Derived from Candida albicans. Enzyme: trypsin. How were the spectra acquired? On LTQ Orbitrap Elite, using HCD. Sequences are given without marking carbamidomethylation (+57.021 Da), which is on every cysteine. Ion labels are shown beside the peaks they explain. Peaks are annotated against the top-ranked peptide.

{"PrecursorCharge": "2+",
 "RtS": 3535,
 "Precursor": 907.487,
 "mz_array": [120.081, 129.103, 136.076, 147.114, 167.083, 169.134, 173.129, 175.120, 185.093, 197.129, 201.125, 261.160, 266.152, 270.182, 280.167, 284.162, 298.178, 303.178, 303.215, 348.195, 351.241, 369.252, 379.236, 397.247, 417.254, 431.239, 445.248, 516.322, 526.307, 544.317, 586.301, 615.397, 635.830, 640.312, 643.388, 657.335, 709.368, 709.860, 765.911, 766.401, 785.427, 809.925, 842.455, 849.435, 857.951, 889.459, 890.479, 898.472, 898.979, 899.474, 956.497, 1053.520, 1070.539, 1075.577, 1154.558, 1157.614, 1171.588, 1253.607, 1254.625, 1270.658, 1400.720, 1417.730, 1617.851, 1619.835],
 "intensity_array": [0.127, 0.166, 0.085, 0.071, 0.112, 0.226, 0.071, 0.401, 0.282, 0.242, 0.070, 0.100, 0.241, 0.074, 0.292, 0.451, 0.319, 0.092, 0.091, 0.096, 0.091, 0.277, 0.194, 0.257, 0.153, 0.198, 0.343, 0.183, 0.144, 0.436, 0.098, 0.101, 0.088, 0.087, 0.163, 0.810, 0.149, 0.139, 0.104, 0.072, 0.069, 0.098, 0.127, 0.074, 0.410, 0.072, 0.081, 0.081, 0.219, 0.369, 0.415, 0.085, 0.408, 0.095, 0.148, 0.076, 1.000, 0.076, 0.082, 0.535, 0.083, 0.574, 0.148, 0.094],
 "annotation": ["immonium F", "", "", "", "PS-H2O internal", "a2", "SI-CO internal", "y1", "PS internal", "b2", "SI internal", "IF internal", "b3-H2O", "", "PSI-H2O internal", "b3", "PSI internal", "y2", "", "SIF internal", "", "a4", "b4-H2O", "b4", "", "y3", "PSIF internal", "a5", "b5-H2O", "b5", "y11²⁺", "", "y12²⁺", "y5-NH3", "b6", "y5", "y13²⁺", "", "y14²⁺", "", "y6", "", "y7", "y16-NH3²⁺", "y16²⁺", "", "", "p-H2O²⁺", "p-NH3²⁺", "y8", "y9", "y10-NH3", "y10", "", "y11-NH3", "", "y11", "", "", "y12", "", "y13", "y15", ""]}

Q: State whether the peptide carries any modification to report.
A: No modifications to list.

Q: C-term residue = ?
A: Arginine, symbol R.

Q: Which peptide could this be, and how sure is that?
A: {"VPSIFVTNGGGKPEQQR": "99%"}

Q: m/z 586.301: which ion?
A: The peak at m/z 586.301 belongs to y11²⁺, i.e. the last 11 residues (TNGGGKPEQQR), charge 2+.

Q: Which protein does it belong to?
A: Phosphatidyl synthase (SRG1, A0A1D8PNE5), residues 148 to 164.